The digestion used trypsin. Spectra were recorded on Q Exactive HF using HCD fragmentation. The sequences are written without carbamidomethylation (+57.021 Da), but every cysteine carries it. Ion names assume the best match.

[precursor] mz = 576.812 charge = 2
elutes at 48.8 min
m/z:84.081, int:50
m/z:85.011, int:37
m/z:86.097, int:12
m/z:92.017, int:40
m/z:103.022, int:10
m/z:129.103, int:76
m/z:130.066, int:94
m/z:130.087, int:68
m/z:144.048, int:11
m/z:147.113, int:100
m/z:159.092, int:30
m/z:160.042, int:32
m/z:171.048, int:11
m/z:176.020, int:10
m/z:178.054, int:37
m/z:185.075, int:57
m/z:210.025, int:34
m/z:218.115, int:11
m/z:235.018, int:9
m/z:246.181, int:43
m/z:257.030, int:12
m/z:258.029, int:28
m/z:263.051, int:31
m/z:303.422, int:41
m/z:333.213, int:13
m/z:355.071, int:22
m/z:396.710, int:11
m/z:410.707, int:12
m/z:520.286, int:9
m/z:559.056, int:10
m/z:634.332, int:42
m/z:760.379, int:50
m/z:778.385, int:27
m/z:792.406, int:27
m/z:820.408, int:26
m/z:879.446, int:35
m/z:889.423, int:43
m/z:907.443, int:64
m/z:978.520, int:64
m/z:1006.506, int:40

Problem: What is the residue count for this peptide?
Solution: 9 residues in total.

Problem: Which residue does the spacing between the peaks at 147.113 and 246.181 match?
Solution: The difference is 99.068, which corresponds to valine (V), residue mass 99.068.

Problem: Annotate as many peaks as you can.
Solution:
147.113 → y1+ +K
246.181 → y2+ +V
333.213 → y3+ +S
520.286 → b4+
634.332 → b5+ +N
820.408 → b6+ +W
410.707 → b6++
907.443 → b7+ +S
1006.506 → b8+ +V
129.103 → y1-H2O+
130.087 → y1-NH3+
778.385 → y6-H2O+
889.423 → b7-H2O+
879.446 → a7+
978.520 → a8+
84.081 → immonium K-NH3
86.097 → immonium L/I
159.092 → immonium W

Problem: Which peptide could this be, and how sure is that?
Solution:
* LRSYNWSVK, 99%

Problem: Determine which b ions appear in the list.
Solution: b4, b5, b6, b7 and b8.